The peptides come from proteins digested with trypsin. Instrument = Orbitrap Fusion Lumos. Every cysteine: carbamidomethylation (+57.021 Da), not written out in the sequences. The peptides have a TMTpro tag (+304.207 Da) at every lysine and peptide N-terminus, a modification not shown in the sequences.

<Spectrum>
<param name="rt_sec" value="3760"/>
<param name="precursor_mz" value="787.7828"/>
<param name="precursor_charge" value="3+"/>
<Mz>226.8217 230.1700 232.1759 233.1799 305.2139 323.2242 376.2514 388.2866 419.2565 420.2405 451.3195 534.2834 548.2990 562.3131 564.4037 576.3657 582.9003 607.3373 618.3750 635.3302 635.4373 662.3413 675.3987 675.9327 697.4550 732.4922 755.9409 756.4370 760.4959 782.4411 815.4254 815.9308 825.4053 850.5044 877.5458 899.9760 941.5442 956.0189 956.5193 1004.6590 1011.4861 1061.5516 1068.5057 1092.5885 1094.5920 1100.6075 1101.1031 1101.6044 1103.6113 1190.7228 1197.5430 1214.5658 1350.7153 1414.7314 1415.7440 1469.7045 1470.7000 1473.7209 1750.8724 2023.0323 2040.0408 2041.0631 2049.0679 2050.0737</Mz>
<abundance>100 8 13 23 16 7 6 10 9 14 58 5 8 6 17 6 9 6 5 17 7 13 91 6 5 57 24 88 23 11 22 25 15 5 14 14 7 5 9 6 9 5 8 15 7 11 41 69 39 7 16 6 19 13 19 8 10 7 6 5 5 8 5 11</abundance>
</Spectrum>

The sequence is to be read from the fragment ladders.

Precursor record: m/z 787.7828 | charge 3+ | neutral mass 2360.327 Da.

y series (read from the C-terminus; start 19.018, water plus a proton):
y1 451.3195: +432.3017 = K(+304.21)
y2 564.4037: +113.0842 = L/I
y3 635.4373: +71.0336 = A
y4 732.4922: +97.0549 = P
Intact peptide (MH+) less the final y ion: 1628.84 = an unresolved gap

Stepping through the b ions from the N-terminus, beginning from a proton (1.007):
b1 419.2565: +418.2492 = N with the terminal +304.21
b2 548.2990: +129.0425 = E
b3 662.3413: +114.0423 = N
b4 825.4053: +163.0640 = Y
b5 1011.4861: +186.0808 = W
b6 1068.5057: +57.0196 = G
b7 1197.5430: +129.0373 = E

Joining the ladders at b 1197.5430 and y 732.4922: 432.31 = K(+304.21)

Match: NENYWGEKPAIK, calculated mass 2360.331 Da. The steps do not tell L from I, so the letters chosen there are not shown by the ladders.

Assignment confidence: almost certain
Peak identities: 451.32 = y1+ | 564.40 = y2+ | 635.44 = y3+ | 732.49 = y4+ | 582.90 = y5++ | 675.93 = y7++ | 850.50 = y9++ | 419.26 = b1+ | 548.30 = b2+ | 662.34 = b3+ | 825.41 = b4+ | 1011.49 = b5+ | 1068.51 = b6+ | 1197.54 = b7+ | 815.43 = b8++ | 956.02 = b11++ | 305.21 = cleaved tag | 815.93 = b8++ 13C | 956.52 = b11++ 13C